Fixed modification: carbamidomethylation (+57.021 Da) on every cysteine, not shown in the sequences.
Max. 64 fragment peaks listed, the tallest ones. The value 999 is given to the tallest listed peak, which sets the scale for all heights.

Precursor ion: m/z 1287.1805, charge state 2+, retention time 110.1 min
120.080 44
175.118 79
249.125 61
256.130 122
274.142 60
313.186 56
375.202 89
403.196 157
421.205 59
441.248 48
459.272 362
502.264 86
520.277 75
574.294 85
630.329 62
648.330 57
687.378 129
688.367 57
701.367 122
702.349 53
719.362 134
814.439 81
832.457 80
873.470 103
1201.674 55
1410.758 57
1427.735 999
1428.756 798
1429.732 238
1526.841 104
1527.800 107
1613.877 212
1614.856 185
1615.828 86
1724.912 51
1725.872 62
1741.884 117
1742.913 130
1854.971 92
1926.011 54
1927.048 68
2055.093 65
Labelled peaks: 1427.735 y13+ | 459.272 y4+ | 1613.877 y15+ | 403.196 b4-H2O+ | 719.362 b7+ | 687.378 y6+ | 256.130 b3-H2O+ | 701.367 b7-H2O+ | 1741.884 y16+ | 1526.841 y14+ | 873.470 y8+ | 1854.971 y17+ | 375.202 internal FVQ | 502.264 b5-H2O+ | 574.294 y5+ | 814.439 b8-H2O+ | 832.457 b8+ | 175.118 y1+ | 520.277 b5+ | 630.329 b6-H2O+ | 249.125 internal TF | 274.142 b3+ | 421.205 b4+ | 648.330 b6+ | 313.186 internal QAL | 1201.674 y11+ | 1926.011 y18+ | 702.349 b7-NH3+ | 1724.912 y16-NH3+ | 441.248 internal QALQ | 120.080 F immonium
Peptide candidates: {"TATFVQALQSVPETQVSVLDNGLR": 0.99}
PTMs: none | Formula: C112H185N31O38 | Monoisotopic mass: 2572.3497 Da | Matched intensity: 68% | Backbone bonds with an ion: 15 of 23 | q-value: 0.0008 | Protein: Cytochrome b-c1 complex subunit 1, mitochondrial (Uqcrc1, Q68FY0) | Location: 35-58 | Protein's organism: Rattus norvegicus

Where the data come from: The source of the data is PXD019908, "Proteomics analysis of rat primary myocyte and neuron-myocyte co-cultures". The sample derives from Rattus norvegicus. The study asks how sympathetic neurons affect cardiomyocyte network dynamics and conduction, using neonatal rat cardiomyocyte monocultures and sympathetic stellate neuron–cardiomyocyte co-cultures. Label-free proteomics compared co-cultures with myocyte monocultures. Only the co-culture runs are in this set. Sample details: material: neonatal cardiomyocyte and sympathetic neuron co-culture cells; treatment: co-culture with sympathetic stellate neurons. Protease: trypsin. Spectrometer: Q Exactive.